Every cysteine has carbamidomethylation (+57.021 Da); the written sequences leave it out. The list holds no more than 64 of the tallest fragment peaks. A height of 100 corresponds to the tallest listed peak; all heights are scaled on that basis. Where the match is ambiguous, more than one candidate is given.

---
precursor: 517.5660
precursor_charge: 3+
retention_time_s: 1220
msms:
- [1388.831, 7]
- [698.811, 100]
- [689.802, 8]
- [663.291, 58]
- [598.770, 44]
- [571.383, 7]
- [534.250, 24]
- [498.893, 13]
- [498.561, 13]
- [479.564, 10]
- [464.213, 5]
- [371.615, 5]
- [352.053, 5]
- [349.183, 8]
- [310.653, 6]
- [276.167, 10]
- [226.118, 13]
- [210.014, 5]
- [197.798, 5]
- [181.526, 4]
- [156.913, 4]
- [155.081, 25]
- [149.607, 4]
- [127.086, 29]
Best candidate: GPAEESSSWRDSSR, almost certain
Molecular formula: C62H95N21O26
Theoretical neutral mass: 1549.6757 Da
Precursor error: +0.3 ppm
Share of listed intensity explained: 84%
Bonds covered: 8 of 13
Protein: Eukaryotic translation initiation factor 3 subunit A (EIF3A, Q14152)
Species: Homo sapiens
Neutral mass: 1549.676 Da
Fragment assignments: 698.811 -> y12^2 | 663.291 -> y11^2 | 598.770 -> y10^2 | 127.086 -> a2 | 155.081 -> b2 | 534.250 -> y9^2 | 226.118 -> b3 | 498.893 -> y13^3+i | 498.561 -> y13^3 | 689.802 -> y12-H2O^2 | 349.183 -> y3 | 310.653 -> y5^2 | 464.213 -> y4

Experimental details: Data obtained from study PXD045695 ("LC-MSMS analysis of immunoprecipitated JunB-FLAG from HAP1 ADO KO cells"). The sample was prepared from Homo sapiens. The study asks whether N-terminal cysteine proteins are acetylated by NatA or oxidised by the oxygen-sensing enzyme ADO. Here, FLAG-tagged JunB was immunoprecipitated from ADO knockout HAP1 cells treated with control siRNA or siRNA against NAA10 or NAA20, with two biological replicates each. The JunB N-terminal acetylation status was then determined by LC-MS/MS. Flag-Trap immunoprecipitation of JUNB-FLAG, on-bead reduction (DTT), alkylation (chloroacetamide), overnight Arg-C digestion, C18 desalting; nanoLC (Ultimate 3000, EASY-spray) coupled to Orbitrap Eclipse, label-free DDA. Sample details: strain: HAP1; material: cells; genotype: ADO knockout, transfected with JUNB-FLAG plasmid; health: chronic myelogenous leukemia derived cell line; treatment: non-targeting control siRNA; dose: 25 nM siRNA; medium: IMDM; extract: JUNB-FLAG immunoprecipitation (Flag-Trap), Arg-C digest. Precursors were fragmented using HCD; instrument: Orbitrap Eclipse.